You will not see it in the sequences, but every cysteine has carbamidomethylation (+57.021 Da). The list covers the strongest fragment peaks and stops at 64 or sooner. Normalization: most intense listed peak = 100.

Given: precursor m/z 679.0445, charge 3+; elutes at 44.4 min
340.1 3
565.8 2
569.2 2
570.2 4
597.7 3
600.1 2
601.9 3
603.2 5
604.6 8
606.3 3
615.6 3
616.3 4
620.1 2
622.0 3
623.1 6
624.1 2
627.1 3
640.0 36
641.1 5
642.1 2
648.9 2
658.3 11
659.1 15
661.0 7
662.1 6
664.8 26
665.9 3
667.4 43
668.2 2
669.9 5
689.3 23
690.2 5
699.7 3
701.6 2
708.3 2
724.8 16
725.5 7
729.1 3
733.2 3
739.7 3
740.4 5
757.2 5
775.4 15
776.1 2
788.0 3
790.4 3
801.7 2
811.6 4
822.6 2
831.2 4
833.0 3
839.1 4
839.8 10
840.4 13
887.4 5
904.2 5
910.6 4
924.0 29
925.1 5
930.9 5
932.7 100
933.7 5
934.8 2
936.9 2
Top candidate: [Carbamyl]-QGQETAVAPSLVAPALSKPK - moderate
What each peak is:
ion	m/z
y13++	640.0
b6	658.3
y14++	689.3
y15++	724.8
y16++	775.4
y8	811.6
y17++	840.4
y9	910.6
y19-H2O++ or y19-NH3++	924.0
y19++	932.7

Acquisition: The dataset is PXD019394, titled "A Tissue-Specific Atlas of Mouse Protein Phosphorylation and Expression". The sample derives from Mus musculus. Experimental condition: run type: fraction series; material: testis; extract: phosphopeptides, SCX-IMAC enrichment; fraction: 6. Digestion: trypsin. Peptides were fragmented with CID and the spectra were recorded on LTQ Orbitrap. Fragment m/z values are accurate only to about 0.5.